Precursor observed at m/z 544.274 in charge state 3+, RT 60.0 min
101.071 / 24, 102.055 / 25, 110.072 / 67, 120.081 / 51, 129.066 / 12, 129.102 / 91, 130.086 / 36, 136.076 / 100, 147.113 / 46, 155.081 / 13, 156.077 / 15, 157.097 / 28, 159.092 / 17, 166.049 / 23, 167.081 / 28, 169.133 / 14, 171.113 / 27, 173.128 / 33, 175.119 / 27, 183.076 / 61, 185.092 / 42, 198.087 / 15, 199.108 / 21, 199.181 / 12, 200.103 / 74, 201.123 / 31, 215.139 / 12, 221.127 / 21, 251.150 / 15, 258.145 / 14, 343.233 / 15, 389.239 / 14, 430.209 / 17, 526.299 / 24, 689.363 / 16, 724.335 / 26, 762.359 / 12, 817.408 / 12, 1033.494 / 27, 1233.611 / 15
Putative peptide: AQTPSLSEQYHLEK, probability 99%
Modified residues: none
Molecular formula: C71H111N19O25
Intensity explained: 73%
Backbone bonds with an ion: 7 of 13
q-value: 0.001
Termini: one end was not made by the enzyme
Stretches of unproven order: A1-Q2, T3-P4, S5-L6, S7-Q9, L12-E13
Peak identities: 147.113 is y1 +K; 389.239 is y3 +LE; 526.299 is y4 +H; 689.363 is y5 +Y; 1033.494 is y8 +SEQ; 1233.611 is y10 +SL; 200.103 is b2 +AQ; 129.102 is y1-H2O; 130.086 is y1-NH3; 258.145 is y2-H2O; 183.076 is b2-NH3; 157.097 is int. PS-CO; 167.081 is int. PS-H2O; 171.113 is int. TP-CO; 173.128 is int. SL-CO; 185.092 is int. PS; 199.108 is int. TP; 201.123 is int. SL; 251.150 is int. HL; 101.071 is imm Q; 102.055 is imm E; 110.072 is imm H; 136.076 is imm Y

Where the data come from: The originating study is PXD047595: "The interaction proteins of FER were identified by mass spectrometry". The sample was sourced from Arabidopsis thaliana. The sample: genotype: FER-GFP transgenic; treatment: FER-GFP pull-down. Digestion of the proteins employed trypsin. MS instrument: Q Exactive Plus | fragmentation: HCD.